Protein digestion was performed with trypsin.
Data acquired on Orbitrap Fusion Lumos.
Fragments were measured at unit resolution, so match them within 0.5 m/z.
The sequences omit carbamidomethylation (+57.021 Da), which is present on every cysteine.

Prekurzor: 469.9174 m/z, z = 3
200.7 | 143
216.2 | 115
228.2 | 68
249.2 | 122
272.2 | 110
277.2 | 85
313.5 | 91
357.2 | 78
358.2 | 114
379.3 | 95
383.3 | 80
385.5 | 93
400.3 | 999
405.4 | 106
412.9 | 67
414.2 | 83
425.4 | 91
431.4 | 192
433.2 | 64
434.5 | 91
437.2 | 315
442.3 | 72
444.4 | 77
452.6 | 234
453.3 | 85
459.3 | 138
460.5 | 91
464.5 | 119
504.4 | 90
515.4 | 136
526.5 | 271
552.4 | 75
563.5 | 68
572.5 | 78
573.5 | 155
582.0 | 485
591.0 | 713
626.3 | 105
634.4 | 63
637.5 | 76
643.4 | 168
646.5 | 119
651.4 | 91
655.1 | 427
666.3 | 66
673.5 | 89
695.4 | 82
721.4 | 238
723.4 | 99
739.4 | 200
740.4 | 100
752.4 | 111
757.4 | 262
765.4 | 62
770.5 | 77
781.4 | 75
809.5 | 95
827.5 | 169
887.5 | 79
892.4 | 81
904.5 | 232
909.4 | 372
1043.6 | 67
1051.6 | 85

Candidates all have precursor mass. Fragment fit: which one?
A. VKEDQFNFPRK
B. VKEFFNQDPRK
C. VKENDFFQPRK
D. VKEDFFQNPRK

B fits best. b and y ions that find a matching peak: 10 for A, 18 for B, 9 for C and 10 for D.

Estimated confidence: 0.99
Peak labels: 200.7: y3^2+; 228.2: b2; 357.2: b3; 379.3: y6^2+; 400.3: y3; 437.2: y10^3+; 504.4: b4; 515.4: y4; 526.5: y8^2+; 582.0: y9-H2O^2+; 591.0: y9^2+; 634.4: b5-NH3; 643.4: y5; 651.4: b5; 655.1: y10^2+; 739.4: y6-H2O; 740.4: y6-H2O iso1; 757.4: y6; 765.4: b6; 887.5: y7-NH3; 904.5: y7; 1051.6: y8